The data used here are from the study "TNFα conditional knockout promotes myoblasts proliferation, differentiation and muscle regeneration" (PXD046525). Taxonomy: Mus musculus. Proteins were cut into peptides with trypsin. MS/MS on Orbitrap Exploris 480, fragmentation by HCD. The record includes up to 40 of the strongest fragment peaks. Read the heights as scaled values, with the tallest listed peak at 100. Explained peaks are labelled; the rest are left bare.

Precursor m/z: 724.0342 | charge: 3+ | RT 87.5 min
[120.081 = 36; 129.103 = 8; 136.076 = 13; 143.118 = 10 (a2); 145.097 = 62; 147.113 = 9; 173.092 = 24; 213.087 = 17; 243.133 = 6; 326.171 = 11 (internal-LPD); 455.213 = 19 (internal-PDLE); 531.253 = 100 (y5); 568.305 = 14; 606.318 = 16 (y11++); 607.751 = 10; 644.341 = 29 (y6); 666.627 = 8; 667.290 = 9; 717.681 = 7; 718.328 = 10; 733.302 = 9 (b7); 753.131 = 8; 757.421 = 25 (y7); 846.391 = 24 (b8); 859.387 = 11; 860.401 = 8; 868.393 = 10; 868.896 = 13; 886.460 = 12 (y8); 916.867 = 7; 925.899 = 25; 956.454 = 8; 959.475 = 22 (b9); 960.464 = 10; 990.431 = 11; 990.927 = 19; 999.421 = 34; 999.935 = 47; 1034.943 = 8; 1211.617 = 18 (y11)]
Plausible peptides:
1. AVMEAC(cam)ALLPDLEILPSGDR	strong
Modified residues: carbamidomethylation on C6
Formula: C93H156N24O31S2
Calculated mass: 2169.0810 Da
Source protein: Multidrug resistance-associated protein 1 (Abcc1, O35379)
Location: 739-758
Organism: Mus musculus